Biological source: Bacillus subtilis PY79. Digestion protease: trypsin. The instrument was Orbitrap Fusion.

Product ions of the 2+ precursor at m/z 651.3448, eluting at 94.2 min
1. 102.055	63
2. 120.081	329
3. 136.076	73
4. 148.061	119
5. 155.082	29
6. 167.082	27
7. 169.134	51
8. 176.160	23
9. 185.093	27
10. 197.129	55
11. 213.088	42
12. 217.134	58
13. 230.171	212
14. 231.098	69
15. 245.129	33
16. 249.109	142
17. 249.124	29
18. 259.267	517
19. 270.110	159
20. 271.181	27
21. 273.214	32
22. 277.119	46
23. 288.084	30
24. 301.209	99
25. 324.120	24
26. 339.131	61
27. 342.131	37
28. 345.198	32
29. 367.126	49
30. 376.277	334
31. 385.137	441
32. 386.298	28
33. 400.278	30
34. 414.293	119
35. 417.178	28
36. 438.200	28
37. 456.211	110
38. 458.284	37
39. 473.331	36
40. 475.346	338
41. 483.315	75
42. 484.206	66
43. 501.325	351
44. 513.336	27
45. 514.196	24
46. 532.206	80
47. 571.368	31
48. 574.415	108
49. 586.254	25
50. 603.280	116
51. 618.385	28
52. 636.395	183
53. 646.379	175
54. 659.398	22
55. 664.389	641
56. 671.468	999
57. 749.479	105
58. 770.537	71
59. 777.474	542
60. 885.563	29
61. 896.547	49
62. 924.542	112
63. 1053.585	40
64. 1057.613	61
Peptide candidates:
1. (tmt)-ALSYLFETE [99%]
Modifications: a TMT 6/10/11-plex tag on the N-terminus; Elemental formula: C58[13C]4H93N10[15N]O19; Precursor mass error: -0.3 ppm; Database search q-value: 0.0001; Source protein: Uncharacterized protein YtoQ (ytoQ, O34305); Residues: 140-148; Order taken from the database: none
Annotation: E immonium at 102.055, F immonium at 120.081, Y immonium at 136.076, y1 at 148.061, cleaved tag at 230.171, y2-H2O at 231.098, y2 at 249.109, a1 at 273.214, b1 at 301.209, a2 at 386.298, b2 at 414.293, a3 at 473.331, b3-H2O at 483.315, b3 at 501.325, a4 at 636.395, b4-H2O at 646.379, b4 at 664.389, a5 at 749.479, b5 at 777.474, a6 at 896.547, b6 at 924.542, b7 at 1053.585